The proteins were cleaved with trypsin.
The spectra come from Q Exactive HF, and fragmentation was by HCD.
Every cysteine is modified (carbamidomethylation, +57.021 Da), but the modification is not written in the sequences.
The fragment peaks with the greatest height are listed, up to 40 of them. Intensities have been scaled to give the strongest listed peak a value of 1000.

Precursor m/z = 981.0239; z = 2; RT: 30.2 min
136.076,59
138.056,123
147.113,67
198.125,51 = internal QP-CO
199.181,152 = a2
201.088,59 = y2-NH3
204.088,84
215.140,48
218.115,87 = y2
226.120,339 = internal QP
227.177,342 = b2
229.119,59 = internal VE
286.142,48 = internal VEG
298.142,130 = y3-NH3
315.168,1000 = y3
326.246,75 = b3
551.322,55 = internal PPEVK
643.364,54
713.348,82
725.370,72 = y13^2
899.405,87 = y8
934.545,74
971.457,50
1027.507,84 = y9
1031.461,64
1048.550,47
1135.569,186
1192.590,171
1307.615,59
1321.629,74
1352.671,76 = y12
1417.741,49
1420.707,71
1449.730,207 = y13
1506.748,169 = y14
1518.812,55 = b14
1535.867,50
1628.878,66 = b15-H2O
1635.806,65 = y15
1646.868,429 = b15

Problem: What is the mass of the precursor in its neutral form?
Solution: Evaluating 2 × (m/z − 1.00728) gives 1960.033 Da.

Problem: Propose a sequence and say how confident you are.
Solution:
1. LLVEGPPEVKPEETQPQA - very high

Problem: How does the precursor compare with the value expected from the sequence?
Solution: Against the calculated m/z of 981.0149, the error is +9.1 ppm.